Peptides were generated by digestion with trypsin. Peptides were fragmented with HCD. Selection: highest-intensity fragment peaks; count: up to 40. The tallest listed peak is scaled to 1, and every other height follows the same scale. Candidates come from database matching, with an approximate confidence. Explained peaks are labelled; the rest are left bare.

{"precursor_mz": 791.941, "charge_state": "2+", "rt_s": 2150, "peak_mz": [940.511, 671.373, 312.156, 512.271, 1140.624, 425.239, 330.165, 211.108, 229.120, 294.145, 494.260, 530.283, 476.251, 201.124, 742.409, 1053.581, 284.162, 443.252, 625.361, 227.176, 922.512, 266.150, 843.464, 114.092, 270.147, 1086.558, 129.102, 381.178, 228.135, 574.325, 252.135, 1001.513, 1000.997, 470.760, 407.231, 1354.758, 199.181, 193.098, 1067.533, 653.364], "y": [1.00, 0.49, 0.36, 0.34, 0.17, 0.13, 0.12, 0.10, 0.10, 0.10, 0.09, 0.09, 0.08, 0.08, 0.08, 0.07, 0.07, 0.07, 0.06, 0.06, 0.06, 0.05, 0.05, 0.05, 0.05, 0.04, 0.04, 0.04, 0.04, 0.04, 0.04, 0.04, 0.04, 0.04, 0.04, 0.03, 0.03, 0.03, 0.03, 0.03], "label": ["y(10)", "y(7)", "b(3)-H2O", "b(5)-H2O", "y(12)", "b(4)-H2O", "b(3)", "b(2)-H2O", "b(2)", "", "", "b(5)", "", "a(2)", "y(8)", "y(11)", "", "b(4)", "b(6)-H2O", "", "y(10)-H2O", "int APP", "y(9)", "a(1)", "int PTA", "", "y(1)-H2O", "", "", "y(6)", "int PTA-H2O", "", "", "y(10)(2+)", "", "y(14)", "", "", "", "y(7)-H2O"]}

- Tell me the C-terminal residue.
  Lysine (K).

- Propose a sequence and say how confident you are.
  [Acetyl]-VSTISLPTAPPATGTK (0.99)

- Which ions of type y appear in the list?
  y6, y7, y8, y9, y10, y11, y12 and y14.

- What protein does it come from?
  Serine protease 1 (PRSS1, P07477), residues 123 to 138.

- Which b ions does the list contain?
  b2, b3, b4 and b5.